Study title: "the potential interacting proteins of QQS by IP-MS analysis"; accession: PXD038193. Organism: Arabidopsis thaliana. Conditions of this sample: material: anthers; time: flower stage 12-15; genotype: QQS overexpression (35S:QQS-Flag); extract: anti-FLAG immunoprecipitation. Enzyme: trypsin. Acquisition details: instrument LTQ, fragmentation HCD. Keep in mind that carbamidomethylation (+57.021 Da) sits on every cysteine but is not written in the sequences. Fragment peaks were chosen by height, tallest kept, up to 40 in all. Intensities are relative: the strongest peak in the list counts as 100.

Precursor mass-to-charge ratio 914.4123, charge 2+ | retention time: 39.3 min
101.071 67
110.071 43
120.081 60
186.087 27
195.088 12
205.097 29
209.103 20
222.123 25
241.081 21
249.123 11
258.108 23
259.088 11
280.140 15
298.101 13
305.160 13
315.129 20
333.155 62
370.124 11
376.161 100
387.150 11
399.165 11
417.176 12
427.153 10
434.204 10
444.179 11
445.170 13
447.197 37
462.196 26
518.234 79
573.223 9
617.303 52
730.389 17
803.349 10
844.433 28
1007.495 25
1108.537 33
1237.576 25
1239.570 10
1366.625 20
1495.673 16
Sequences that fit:
#1 FGQEEETYNIVAAHGY (prob. 99%)
Molecular formula: C82H114N20O28
Precursor mass error: -0.6 ppm
Backbone bonds with an ion: 12 of 15
Protein: Photosystem II protein D1 (psbA, P83755)
Measured neutral mass: 1826.810 Da
Specificity: one end was not made by the enzyme
Order not shown by the fragments: F1-G2, H14-Y16
Fragment ions:
101.071 67 imm(Q)
110.071 43 imm(H)
120.081 60 imm(F)
186.087 27 GQ internal
195.088 12 HG internal
205.097 29 b2+
209.103 20 AH internal
222.123 25 ?
241.081 21 ?
249.123 11 ?
258.108 23 QE internal
259.088 11 ?
280.140 15 AAH internal
298.101 13 ?
305.160 13 a3+
315.129 20 GQE internal
333.155 62 b3+
370.124 11 ?
376.161 100 y3+
387.150 11 QEE internal
399.165 11 ?
417.176 12 ?
427.153 10 ?
434.204 10 a4+
444.179 11 ?
445.170 13 b4-NH3+
447.197 37 y4+
462.196 26 b4+
518.234 79 y5+
573.223 9 b5-H2O+
617.303 52 y6+
730.389 17 y7+
803.349 10 y14-H2O++
844.433 28 y8+
1007.495 25 y9+
1108.537 33 y10+
1237.576 25 y11+
1239.570 10 ?
1366.625 20 y12+
1495.673 16 y13+